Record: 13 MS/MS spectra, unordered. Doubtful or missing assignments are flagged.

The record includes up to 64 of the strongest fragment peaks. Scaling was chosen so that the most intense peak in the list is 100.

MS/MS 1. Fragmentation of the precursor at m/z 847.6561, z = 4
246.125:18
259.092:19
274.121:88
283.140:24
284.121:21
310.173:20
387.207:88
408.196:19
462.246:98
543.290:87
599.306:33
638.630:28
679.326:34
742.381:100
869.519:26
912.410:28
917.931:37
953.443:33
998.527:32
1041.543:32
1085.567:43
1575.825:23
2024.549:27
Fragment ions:
  462.246 y3 +PW[+3.9949]R
  599.306 y4 +H
  998.527 y9
  679.326 y12++ +C[+57.0215]QA
  917.931 y17++
  953.443 y18++ +A
  274.121 b2 +C[+57.0215]L
  387.207 b3 +L
  246.125 a2
  283.140 int. PGQ
Best match: C[+57.0215]LLPGQSGPLC[+57.0215]DALATYAAAC[+57.0215]QAAGATVHPW[+3.9949]R
Est. probability: 40%

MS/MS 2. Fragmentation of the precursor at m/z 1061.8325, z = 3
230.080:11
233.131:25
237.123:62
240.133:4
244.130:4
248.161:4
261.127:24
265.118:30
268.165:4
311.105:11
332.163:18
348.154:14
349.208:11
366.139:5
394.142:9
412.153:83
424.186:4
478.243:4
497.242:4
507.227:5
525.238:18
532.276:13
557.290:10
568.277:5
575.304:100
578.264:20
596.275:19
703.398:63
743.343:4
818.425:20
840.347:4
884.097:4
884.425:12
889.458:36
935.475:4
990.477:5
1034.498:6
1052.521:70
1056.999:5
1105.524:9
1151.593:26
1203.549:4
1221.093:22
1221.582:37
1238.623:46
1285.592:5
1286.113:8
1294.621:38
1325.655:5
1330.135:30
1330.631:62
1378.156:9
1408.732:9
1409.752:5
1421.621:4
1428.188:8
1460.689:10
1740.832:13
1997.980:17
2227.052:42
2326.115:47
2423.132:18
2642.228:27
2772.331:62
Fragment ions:
  248.161 y2 +TK
  349.208 y3 +T
  575.304 y5 +PE
  703.398 y6 +K
  818.425 y7 +D
  889.458 y8 +A
  1052.521 y9 +Y
  1151.593 y10 +V
  1238.623 y11 +S
  1408.732 y13 +GL
  1740.832 y15 +NW[+31.9898]
  1997.980 y17 +EK
  1056.999 y18++ +D
  2227.052 y19 +N
  2326.115 y20 +V
  1294.621 y22++ +FD
  1330.135 y23++ +A
  2772.331 y24 +L
  265.118 b2 +TY
  412.153 b3 +M[+15.9949]
  525.238 b4 +L
  596.275 b5 +A
  743.343 b6 +F
  557.290 y5-H2O
  1105.524 y19-NH3++
  2423.132 y21-H2O
  2642.228 y23-NH3
  1378.156 y24-NH3++
  348.154 b3-CH4SO
  394.142 b3-H2O
  507.227 b4-H2O
  532.276 b5-CH4SO
  578.264 b5-H2O
  237.123 a2
  497.242 a4
  568.277 a5
  233.131 int. M[+15.9949]L-CO
  244.130 int. DK
  261.127 int. M[+15.9949]L
  311.105 int. YM[+15.9949]
  332.163 int. M[+15.9949]LA
  1330.631 y23++ M+1
Best match: TYM[+15.9949]LAFDVNDEKNW[+31.9898]GLSVYADKPETTK
Est. probability: 85%
Theoretical neutral mass: 3182.4754 Da
Precursor error: +0.1 ppm
Bonds covered: 20 of 26
Protein's organism: Homo sapiens

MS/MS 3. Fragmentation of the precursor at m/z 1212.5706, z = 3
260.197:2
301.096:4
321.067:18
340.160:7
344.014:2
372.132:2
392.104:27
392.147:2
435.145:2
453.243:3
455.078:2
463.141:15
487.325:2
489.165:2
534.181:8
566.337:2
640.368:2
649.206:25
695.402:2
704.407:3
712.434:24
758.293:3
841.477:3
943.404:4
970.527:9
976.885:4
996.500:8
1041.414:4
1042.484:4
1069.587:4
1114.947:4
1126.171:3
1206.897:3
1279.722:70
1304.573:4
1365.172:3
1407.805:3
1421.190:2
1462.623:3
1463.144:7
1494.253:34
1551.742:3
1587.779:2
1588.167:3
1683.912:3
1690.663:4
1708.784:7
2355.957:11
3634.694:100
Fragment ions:
  260.197 y2 +IK
  487.325 y4 +NL
  712.434 y6 +PQ
  841.477 y7 +E
  970.527 y8 +E
  1069.587 y9 +V
  1279.722 y11 +PL
  640.368 y11++
  1407.805 y12 +K
  704.407 y12++
  1683.912 y14 +EF
  1494.253 y24++
  1551.742 y25++ +D
  321.067 b2 +C[+57.0215]C[+57.0215]
  392.104 b3 +A
  463.141 b4 +A
  534.181 b5 +A
  649.206 b6 +D
  1690.663 b14
  976.885 b16++ +FD
  1041.414 b17++ +E
  1114.947 b18++ +F
  1462.623 b24++
  695.402 y6-NH3
  435.145 a4
  1206.897 prec-NH3+++
  340.160 int. PQN
  392.147 int. FDE
  453.243 int. PQNL
Best match: C[+57.0215]C[+57.0215]AAADPH[+57.0215]EC[+57.0215]YAKVFDEFKPLVEEPQNLIK
Est. probability: 35%
Next best: C[+57.0215]C[+57.0215]AAADPHEC[+57.0215]YAK[+57.0215]VFDEFKPLVEEPQNLIK - 20%; C[+57.0215]C[+57.0215]AAADPHE[+57.0215]C[+57.0215]YAKVFDEFKPLVEEPQNLIK - 15%
The site of the modification is ambiguous.

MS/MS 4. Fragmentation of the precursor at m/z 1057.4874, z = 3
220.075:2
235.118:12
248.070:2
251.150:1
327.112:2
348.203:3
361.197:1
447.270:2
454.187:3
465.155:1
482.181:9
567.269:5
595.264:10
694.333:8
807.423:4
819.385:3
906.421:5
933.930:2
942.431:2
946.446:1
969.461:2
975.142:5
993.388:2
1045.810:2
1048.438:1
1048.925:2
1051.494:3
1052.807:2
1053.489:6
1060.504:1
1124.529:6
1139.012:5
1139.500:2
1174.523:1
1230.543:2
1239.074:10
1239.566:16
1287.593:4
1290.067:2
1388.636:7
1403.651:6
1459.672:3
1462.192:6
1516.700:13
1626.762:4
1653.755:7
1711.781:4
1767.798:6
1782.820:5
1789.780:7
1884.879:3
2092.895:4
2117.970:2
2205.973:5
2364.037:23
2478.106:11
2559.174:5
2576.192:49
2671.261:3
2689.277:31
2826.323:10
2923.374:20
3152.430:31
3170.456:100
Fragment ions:
  361.197 y2 +WR
  819.385 y6
  906.421 y7 +S
  1053.489 y8 +F
  1124.529 y9 +A
  1287.593 y10 +Y
  1388.636 y11 +T
  1459.672 y12 +A
  1516.700 y13 +G
  1653.755 y14 +H
  1767.798 y15 +N
  2092.895 y18 +TSD[+21.9819]
  2205.973 y19 +L
  1139.012 y20++ +A
  2364.037 y21 +S
  1239.074 y22++ +L
  2576.192 y23 +V
  2689.277 y24 +L
  2826.323 y25 +H
  2923.374 y26 +P
  1462.192 y26++
  248.070 b2 +C[+57.0215]S
  482.181 b4 +PH
  595.264 b5 +L
  694.333 b6 +V
  807.423 b7 +L
  1403.651 b13
  1711.781 b16 +NHG
  1782.820 b17 +A
  942.431 b18++ +T
  2117.970 b20 +YA
  1230.543 y22-NH3++
  2559.174 y23-NH3
  2671.261 y24-H2O
  327.112 b3-H2O
  933.930 b18-NH3++
  220.075 a2
  454.187 a4
  567.269 a5
  1051.494 prec-H2O+++
  3170.456 prec
  235.118 int. PH
  251.150 int. HL
  348.203 int. PHL
  447.270 int. PHLV
  1239.566 y22++ M+1
Best match: C[+57.0215]SPHLVLSALTSDNHGATYAFSGTHYWR and a sodium ion in place of a proton (+21.982 Da), position not fixed by the fragments
Est. probability: 90%
Protein's organism: Homo sapiens

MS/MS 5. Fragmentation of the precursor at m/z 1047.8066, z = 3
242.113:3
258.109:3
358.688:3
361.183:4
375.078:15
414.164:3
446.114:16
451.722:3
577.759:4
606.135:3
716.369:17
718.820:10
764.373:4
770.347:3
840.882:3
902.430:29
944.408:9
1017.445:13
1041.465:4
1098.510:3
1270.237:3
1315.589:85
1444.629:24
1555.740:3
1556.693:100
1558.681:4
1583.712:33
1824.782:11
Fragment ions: none
Best match: no peptide assigned

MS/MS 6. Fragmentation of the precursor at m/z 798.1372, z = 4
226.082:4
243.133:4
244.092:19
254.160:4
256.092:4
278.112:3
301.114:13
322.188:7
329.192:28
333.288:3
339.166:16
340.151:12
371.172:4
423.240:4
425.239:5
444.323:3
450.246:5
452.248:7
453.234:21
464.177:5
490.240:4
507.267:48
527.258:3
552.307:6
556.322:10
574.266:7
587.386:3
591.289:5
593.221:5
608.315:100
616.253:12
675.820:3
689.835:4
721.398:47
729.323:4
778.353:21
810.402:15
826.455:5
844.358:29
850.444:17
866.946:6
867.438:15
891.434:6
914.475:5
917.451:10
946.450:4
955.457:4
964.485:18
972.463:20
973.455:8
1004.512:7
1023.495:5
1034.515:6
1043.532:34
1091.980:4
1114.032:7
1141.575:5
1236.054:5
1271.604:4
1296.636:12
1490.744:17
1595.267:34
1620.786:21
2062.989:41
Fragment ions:
  322.188 y2 +FR
  450.246 y3 +Q
  507.267 y4 +G
  608.315 y5 +T
  721.398 y6 +L
  850.444 y7 +E
  964.485 y8 +N
  254.160 b2 +RP
  616.253 b5 +SC[+57.0215]D
  844.358 b7 +ID
  972.463 b8 +K
  1490.744 b13
  810.402 b14++ +E
  866.946 b15++ +L
  917.451 b16++ +T
  2062.989 b19 +GN[+0.9840]G
  490.240 y4-NH3
  591.289 y5-NH3
  955.457 y17-NH3++
  1023.495 b19-NH3++
  1595.267 prec++
  226.082 int. NE-H2O
  243.133 int. IE
  244.092 int. NE
  278.112 int. YN
  464.177 int. GYNE
Best match: RPSC[+57.0215]DIDKPPPNIELTGN[+0.9840]GYNELTGQFR
Est. probability: 40%

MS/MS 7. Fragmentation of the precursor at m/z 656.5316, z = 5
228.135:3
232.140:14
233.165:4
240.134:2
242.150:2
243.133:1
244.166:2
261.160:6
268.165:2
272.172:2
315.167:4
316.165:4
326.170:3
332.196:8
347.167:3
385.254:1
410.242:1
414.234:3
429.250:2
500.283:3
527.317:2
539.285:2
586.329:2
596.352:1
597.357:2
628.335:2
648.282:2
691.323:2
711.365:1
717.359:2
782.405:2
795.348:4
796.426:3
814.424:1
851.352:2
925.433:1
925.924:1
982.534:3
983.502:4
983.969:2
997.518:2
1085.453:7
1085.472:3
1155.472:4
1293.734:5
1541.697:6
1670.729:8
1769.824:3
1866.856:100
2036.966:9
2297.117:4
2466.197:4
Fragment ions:
  232.140 y2 +GR
  347.167 y3 +N[+0.9840]
  691.323 y6 +IC[+57.0215]A
  851.352 y7 +C[+57.0215]
  1085.453 y9 +PH
  1541.697 y13
  1670.729 y14 +E
  1769.824 y15 +V
  1866.856 y16 +P
  2036.966 y18 +AV
  717.359 y19+++ +L
  2297.117 y20 +F
  414.234 b4
  527.317 b5 +L
  814.424 b8 +EAS
  982.534 b10 +PA
  925.433 y16-NH3++
  268.165 b3-H2O
  796.426 b8-H2O
  228.135 int. VQ
  233.165 int. FL-CO
  242.150 int. QL
  243.133 int. LE
  261.160 int. FL
  315.167 int. SVQ
  316.165 int. PAF
  326.170 int. PVE
  332.196 int. AFL
  429.250 int. PAFL
  500.283 int. PAFLA
  711.365 int. PVEKEQ
Best match: VSVQLEASPAFLAVPVEKEQAPHC[+57.0215]IC[+57.0215]AN[+0.9840]GR
Est. probability: 99%
Theoretical neutral mass: 3277.6224 Da
Precursor error: -0.2 ppm
Bonds covered: 15 of 29
Protein's organism: Homo sapiens

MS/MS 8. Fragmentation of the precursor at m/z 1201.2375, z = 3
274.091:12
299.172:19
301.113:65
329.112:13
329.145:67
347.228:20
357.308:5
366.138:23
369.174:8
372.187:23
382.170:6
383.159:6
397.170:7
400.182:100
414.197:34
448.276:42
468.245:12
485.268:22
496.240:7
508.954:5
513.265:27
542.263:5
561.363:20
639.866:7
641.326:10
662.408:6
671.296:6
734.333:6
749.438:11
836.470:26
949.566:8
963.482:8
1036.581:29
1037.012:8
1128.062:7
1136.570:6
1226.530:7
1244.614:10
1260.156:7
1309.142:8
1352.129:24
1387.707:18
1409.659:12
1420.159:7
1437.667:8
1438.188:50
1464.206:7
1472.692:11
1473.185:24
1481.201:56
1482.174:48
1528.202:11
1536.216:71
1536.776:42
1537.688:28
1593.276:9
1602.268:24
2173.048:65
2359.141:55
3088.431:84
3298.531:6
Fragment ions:
  347.228 y3 +LSK
  448.276 y4 +T
  561.363 y5 +L
  662.408 y6 +T
  749.438 y7 +S
  836.470 y8 +S
  949.566 y9 +L
  1036.581 y10 +S
  2173.048 y20
  1136.570 y21++ +V
  2359.141 y22 +S
  1244.614 y23++ +E
  1352.129 y25++ +SQ
  1437.667 y27++ +GN
  1481.201 y28++ +S
  329.145 b3 +VDN
  400.182 b4 +A
  513.265 b5 +L
  641.326 b6 +Q
  963.482 y18-NH3++
  1128.062 y21-NH3++
  1472.692 y28-NH3++
  1536.216 y29-H2O++
  382.170 b4-H2O
  383.159 b4-NH3
  496.240 b5-NH3
  1226.530 b12-NH3
  372.187 a4
  485.268 a5
  299.172 int. NAL
  301.113 int. DNA
  414.197 int. DNAL
  1473.185 y28-NH3++ M+1
Best match: VDNALQSGNSQESVTEQDSKD[-18.0106]STYSLSSTLTLSK
Est. probability: 25%
Next best: VDNALQSGNSQESVTEQD[-18.0106]SKDSTYSLSSTLTLSK - 25%; VDNALQSGNSQESVT[-18.0106]EQDSKDSTYSLSSTLTLSK - 15%; VDNALQSGNSQESVTE[-18.0106]QDSKDSTYSLSSTLTLSK - 10%
The site of the modification is ambiguous.

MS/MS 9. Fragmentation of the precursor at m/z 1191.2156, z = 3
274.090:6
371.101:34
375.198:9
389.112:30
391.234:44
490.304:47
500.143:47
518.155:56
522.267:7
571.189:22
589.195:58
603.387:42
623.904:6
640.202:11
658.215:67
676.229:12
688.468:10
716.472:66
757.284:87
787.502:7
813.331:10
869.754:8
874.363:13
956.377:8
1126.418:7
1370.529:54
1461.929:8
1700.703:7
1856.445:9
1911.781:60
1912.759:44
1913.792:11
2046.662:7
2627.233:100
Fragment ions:
  375.198 y4
  522.267 y5 +F
  813.331 y7 +C[+57.0215]M
  1370.529 y12
  1911.781 y17
  956.377 y17++
  2627.233 y24
  389.112 b4
  518.155 b5 +E
  589.195 b6 +A
  676.229 b7 +S
  874.363 b9 +VV
  371.101 b4-H2O
  500.143 b5-H2O
  571.189 b6-H2O
  658.215 b7-H2O
  757.284 b8-H2O
  391.234 int. PPPV
  490.304 int. PPPVV
  603.387 int. PPPVVL
Best match: C[+39.9949]SGTEASVVAPPPVVLLPDVETPSEEDC[+57.0215]MFGNGK
Est. probability: 35%

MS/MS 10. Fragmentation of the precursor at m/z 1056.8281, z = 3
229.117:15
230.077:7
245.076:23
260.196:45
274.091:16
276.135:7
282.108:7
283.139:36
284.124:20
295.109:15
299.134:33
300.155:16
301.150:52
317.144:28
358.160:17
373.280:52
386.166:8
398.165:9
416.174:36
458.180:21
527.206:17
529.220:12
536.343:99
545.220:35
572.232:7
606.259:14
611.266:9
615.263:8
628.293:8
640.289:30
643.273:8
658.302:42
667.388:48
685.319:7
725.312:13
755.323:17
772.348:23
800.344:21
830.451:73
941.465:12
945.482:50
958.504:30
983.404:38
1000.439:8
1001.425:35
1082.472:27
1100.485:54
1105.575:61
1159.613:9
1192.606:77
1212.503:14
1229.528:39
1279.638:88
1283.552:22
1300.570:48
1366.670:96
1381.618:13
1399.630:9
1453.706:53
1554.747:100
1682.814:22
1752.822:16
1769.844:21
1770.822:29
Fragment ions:
  260.196 y2 +LK
  373.280 y3 +L
  536.343 y4 +Y
  667.388 y5 +M
  830.451 y6 +Y
  958.504 y7 +Q
  1105.575 y8 +F
  1192.606 y9 +S
  1279.638 y10 +S
  1366.670 y11 +S
  1453.706 y12 +S
  1554.747 y13 +T
  1682.814 y14 +Q
  1769.844 y15 +S
  301.150 b3 +NSV
  416.174 b4 +D
  545.220 b5 +E
  658.302 b6 +L
  772.348 b7 +N
  1001.425 b9 +NN[+0.9840]
  1100.485 b10 +V
  1229.528 b11 +E
  1300.570 b12 +A
  1399.630 b13 +V
  1752.822 y15-NH3
  283.139 b3-H2O
  284.124 b3-NH3
  398.165 b4-H2O
  527.206 b5-H2O
  640.289 b6-H2O
  755.323 b7-NH3
  983.404 b9-H2O
  1082.472 b10-H2O
  1212.503 b11-NH3
  1283.552 b12-NH3
  1381.618 b13-H2O
  229.117 int. VE
  230.077 int. NN[+0.9840]
  245.076 int. DE
  276.135 int. FQ
  295.109 int. YM
  299.134 int. SQT-H2O
  300.155 int. VEA
  317.144 int. SQT
  358.160 int. DEL
Best match: NSVDELNNN[+0.9840]VEAVSQTSSSSFQYMYLLK
Est. probability: 70%
Next best: NSVDELNN[+0.9840]NVEAVSQTSSSSFQYMYLLK - 25%
The site of the modification is ambiguous.
Protein's organism: Homo sapiens

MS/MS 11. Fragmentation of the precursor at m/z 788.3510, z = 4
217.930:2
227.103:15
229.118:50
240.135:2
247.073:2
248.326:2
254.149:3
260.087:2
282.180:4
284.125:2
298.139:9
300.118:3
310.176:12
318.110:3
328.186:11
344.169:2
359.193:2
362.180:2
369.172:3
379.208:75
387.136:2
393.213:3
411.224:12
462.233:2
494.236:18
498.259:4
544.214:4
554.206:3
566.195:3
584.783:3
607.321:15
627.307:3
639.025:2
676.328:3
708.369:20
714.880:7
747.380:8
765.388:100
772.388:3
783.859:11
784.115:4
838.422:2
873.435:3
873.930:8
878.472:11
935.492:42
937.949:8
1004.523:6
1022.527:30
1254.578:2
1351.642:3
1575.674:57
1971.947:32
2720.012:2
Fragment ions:
  379.208 y3 +GFR
  494.236 y4 +D
  607.321 y5 +L
  708.369 y6 +T
  765.388 y7 +G
  878.472 y8 +I
  935.492 y9 +G
  1022.527 y10 +S
  772.388 y15++
  873.435 y17++ +AM
  937.949 y18++ +E
  1971.947 y19 +P
  229.118 b2 +EV
  328.186 b3 +V
  362.180 y3-NH3
  747.380 y7-H2O
  1004.523 y10-H2O
  310.176 b3-H2O
  411.224 b4-H2O
  498.259 b5-H2O
  227.103 int. PE
  260.087 int. DGS
  298.139 int. PEA
  359.193 int. GTLS
  387.136 int. C[+57.0215]PE
Best match: EVVTSEDGSDC[+57.0215]PEAMDLGTLSGIGTLDGFR plus a sodium ion in place of a proton (+21.982 Da), site not determined
Est. probability: 40%

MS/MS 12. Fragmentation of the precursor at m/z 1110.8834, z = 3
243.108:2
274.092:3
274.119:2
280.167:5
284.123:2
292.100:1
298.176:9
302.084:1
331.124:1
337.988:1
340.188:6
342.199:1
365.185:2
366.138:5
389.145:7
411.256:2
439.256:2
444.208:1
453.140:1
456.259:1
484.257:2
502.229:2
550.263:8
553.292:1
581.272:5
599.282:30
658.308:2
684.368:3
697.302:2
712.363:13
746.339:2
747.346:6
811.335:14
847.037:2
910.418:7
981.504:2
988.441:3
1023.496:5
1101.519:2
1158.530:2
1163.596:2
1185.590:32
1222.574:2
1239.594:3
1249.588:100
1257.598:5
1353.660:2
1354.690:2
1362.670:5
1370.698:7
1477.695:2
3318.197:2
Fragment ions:
  365.185 y2 +W[+31.9898]K
  550.263 y4 +GQ
  697.302 y5 +M[+15.9949]
  811.335 y6 +N
  910.418 y7 +V
  1023.496 y8 +L
  1249.588 y10 +PE
  1362.670 y11 +I
  1477.695 y12 +D
  331.124 b3 +QDS
  444.208 b4 +L
  746.339 b7 +SSQ
  988.441 b9 +NQ
  1101.519 b10 +L
  1158.530 b11 +G
  1257.598 b12 +V
  1370.698 b13 +L
  747.346 y6-CH4SO
  1185.590 y10-CH4SO
  1163.596 y20-NH3++
  1239.594 b12-H2O
  1353.660 b13-NH3
  243.108 int. QN
  274.119 int. SW
  280.167 int. PLS-H2O
  298.176 int. PLS
  340.188 int. IPE
  389.145 int. SWD
  439.256 int. PELV
  484.257 int. PLSW
  502.229 int. LSWD
  599.282 int. PLSWD
  712.363 int. PLSWDI
Best match: QDSLSSQNQLGVLPLSWDIPELVNM[+15.9949]GQW[+31.9898]K
Est. probability: 90%
Theoretical neutral mass: 3329.6238 Da
Precursor error: +1.4 ppm
Bonds covered: 17 of 28
Protein's organism: Homo sapiens

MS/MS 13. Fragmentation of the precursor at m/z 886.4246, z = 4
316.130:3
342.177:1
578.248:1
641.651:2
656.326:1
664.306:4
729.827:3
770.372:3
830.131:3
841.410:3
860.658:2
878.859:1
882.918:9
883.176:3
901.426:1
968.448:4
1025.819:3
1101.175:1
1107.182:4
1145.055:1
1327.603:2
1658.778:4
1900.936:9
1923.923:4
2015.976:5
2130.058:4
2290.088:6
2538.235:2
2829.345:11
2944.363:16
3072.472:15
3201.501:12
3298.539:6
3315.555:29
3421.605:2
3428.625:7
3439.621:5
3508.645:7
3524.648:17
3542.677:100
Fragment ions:
  656.326 y5
  770.372 y6 +N
  841.410 y7 +A
  1900.936 y16
  2015.976 y17 +D
  1145.055 y19++ +C[+57.0215]L
  2829.345 y23
  2944.363 y24 +D
  3072.472 y25 +K
  3201.501 y26 +E
  3315.555 y27 +N
  3428.625 y28 +L
  342.177 b3 +NLN
  901.426 b22+++
  3298.539 y27-NH3
  3542.677 prec
Best match: NLNEKDYELLC[+57.0215]LDGTRKPVEEYANC[+57.0215]HLAR, carrying a sodium ion in place of a proton (+21.982 Da) at an undetermined site
Est. probability: 40%

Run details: The biological material was derived from Homo sapiens. Proteins were proteolysed with trypsin. The peptides were measured on Q Exactive. Processing: isotope clusters collapsed and converted to charge 1; other peaks left as measured.